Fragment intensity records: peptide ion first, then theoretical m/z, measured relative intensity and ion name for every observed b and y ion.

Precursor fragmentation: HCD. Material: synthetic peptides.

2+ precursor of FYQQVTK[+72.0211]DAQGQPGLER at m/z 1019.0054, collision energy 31
m/z 175.12, intensità 21 (y1) / m/z 304.16, intensità 12 (y2) / m/z 311.14, intensità 12 (b2) / m/z 417.25, intensità 1 (y3) / m/z 439.20, intensità 22 (b3) /
m/z 474.27, intensità 2 (y4) / m/z 567.26, intensità 20 (b4) / m/z 571.32, intensità 100 (y5) / m/z 666.32, intensità 15 (b5) / m/z 686.35, intensità 3 (y12++) /
m/z 699.38, intensità 11 (y6) / m/z 756.40, intensità 31 (y7) / m/z 767.37, intensità 4 (b6) / m/z 863.94, intensità 5 (y15++) / m/z 867.43, intensità 4 (b15++) /
m/z 884.46, intensità 19 (y8) / m/z 955.50, intensità 23 (y9) / m/z 967.49, intensità 2 (b7) / m/z 1070.52, intensità 31 (y10) / m/z 1082.52, intensità 1 (b8) /
m/z 1153.55, intensità 1 (b9) / m/z 1270.64, intensità 17 (y11) / m/z 1281.61, intensità 1 (b10) / m/z 1338.63, intensità 1 (b11) / m/z 1371.69, intensità 50 (y12) /
m/z 1470.75, intensità 10 (y13) / m/z 1598.81, intensità 13 (y14) / m/z 1726.87, intensità 1 (y15)

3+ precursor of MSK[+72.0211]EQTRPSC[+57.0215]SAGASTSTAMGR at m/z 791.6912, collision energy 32
m/z 175.12, intensità 100 (y1) / m/z 219.08, intensità 14 (b2) / m/z 419.20, intensità 60 (b3) / m/z 434.22, intensità 22 (y4) / m/z 535.27, intensità 18 (y5) /
m/z 622.30, intensità 8 (y6) / m/z 723.35, intensità 5 (y7) / m/z 810.38, intensità 18 (y8) / m/z 881.41, intensità 19 (y9) / m/z 933.45, intensità 59 (b7) /
m/z 938.44, intensità 9 (y10) / m/z 1009.47, intensità 8 (y11)

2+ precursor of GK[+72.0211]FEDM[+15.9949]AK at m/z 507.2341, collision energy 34
m/z 147.11, intensità 10 (y1) / m/z 218.15, intensità 8 (y2) / m/z 258.14, intensità 51 (b2) / m/z 325.15, intensità 1 (b5++) / m/z 365.19, intensità 12 (y3) /
m/z 378.67, intensità 1 (y6++) / m/z 405.21, intensità 6 (b3) / m/z 478.72, intensità 4 (y7++) / m/z 480.21, intensità 21 (y4) / m/z 609.25, intensità 29 (y5) /
m/z 649.28, intensità 1 (b5) / m/z 756.32, intensità 100 (y6)

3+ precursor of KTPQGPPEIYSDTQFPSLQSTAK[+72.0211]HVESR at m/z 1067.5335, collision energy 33
m/z 175.12, intensità 17 (y1) / m/z 228.13, intensità 7 (b4++) / m/z 262.15, intensità 25 (y2) / m/z 305.17, intensità 19 (b6++) / m/z 391.19, intensità 23 (y3) /
m/z 455.26, intensità 10 (b4) / m/z 490.26, intensità 21 (y4) / m/z 512.28, intensità 6 (b5) / m/z 543.78, intensità 7 (y9++) / m/z 627.32, intensità 35 (y5) /
m/z 707.85, intensità 8 (b13++) / m/z 756.39, intensità 41 (y13++) / m/z 827.44, intensità 11 (y6) / m/z 829.93, intensità 23 (y14++) / m/z 835.43, intensità 8 (b8) /
m/z 898.47, intensità 22 (y7) / m/z 948.51, intensità 16 (b9) / m/z 999.52, intensità 23 (y8) / m/z 1086.55, intensità 57 (y9) / m/z 1111.58, intensità 12 (b10) /
m/z 1198.61, intensità 7 (b11) / m/z 1214.61, intensità 48 (y10) / m/z 1313.64, intensità 11 (b12) / m/z 1327.70, intensità 8 (y11) / m/z 1414.68, intensità 17 (b13) /
m/z 1414.73, intensità 17 (y12) / m/z 1511.78, intensità 100 (y13) / m/z 1542.74, intensità 8 (b14) / m/z 1658.85, intensità 16 (y14) / m/z 1689.81, intensità 9 (b15)